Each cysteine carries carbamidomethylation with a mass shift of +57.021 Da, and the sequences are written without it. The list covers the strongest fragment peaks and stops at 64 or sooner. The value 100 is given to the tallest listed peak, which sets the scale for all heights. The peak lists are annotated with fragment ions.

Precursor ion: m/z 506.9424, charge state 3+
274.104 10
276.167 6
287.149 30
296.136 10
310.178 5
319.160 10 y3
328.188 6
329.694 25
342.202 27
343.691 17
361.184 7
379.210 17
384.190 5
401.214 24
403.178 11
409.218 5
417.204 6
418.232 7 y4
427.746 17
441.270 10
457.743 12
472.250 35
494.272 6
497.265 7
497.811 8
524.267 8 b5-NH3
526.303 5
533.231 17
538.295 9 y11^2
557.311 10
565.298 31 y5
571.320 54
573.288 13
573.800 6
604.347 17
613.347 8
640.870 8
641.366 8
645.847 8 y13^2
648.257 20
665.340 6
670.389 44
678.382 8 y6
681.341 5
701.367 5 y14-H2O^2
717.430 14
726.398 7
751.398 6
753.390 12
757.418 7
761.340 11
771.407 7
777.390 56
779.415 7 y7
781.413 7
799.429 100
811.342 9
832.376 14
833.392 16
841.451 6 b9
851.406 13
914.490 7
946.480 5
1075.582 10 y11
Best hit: VESKPAGATIFVDGK
Reliability: 90%
Chemical formula: C68H111N17O22 | Precursor mass error: -2.4 ppm | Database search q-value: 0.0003 | From protein: Serine/threonine protein kinase (MXAN_5696, Q1D0I9) | Measured neutral mass: 1517.805 Da | Order not shown by the fragments: V1-E2, S3-K4, P5-A8, D13-K15
Probably co-isolated: HGAHLGIALDGDADR/3 at m/z 506.58, with 361.184 = y3, 533.231 = y5, 573.288 = b6, 648.257 = y6, 761.340 = y7, 832.376 = y8

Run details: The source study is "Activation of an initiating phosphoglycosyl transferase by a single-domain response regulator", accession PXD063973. organism=Myxococcus xanthus DK 1622. Experimental condition: strain: DK1622 background; material: cells. Proteolysis was carried out with trypsin. For these measurements the instrument was Orbitrap Exploris 480 and fragmentation was done by HCD.